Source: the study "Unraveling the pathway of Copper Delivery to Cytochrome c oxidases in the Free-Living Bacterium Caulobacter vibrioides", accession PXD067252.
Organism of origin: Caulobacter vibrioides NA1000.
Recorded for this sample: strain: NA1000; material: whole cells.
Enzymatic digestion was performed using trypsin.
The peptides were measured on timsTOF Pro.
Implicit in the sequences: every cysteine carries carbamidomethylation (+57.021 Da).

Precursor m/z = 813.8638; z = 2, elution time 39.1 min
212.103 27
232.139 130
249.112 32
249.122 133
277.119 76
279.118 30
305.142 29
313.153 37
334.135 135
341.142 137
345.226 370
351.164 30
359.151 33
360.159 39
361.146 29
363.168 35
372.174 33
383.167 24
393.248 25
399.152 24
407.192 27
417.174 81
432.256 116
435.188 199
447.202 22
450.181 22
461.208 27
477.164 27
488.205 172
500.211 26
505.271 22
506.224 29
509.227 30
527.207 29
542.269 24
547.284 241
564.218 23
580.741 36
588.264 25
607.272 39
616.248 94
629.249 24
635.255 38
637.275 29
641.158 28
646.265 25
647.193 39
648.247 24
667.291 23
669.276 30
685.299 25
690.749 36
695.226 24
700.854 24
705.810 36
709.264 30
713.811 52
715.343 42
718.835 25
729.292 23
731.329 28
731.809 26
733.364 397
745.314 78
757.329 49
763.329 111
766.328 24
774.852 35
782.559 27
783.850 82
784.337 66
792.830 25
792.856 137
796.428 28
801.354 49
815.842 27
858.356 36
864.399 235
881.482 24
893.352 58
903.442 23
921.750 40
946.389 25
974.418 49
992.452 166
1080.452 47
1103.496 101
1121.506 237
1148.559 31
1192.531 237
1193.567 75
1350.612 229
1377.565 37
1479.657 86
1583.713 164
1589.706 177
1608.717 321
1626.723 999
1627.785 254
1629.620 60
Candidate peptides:
  FEGTAEQMWDSLGR [very high, 99%]
Modifications: none | Chemical formula: C70H103N19O24S | Explained intensity: 60% | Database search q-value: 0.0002 | Protein's organism: Caulobacter vibrioides | Neutral mass: 1625.713 Da | Cleavage: one end was not made by the enzyme
Annotation:
232.139 y(2)
345.226 y(3)
432.256 y(4)
547.284 y(5)
733.364 y(6)
864.399 y(7)
992.452 y(8)
1121.506 y(9)
1192.531 y(10)
1350.612 y(12)
1479.657 y(13)
277.119 b(2)
334.135 b(3)
435.188 b(4)
506.224 b(5)
635.255 b(6)
763.329 b(7)
1080.452 b(9)
715.343 y(6)-H2O
1103.496 y(9)-H2O
588.264 y(10)-NH3++
667.291 y(12)-NH3++
731.329 y(13)-H2O++
731.809 y(13)-NH3++
417.174 b(4)-H2O
488.205 b(5)-H2O
745.314 b(7)-H2O
1377.565 b(12)-H2O
249.122 a(2)
407.192 a(4)
607.272 a(6)
1626.723 prec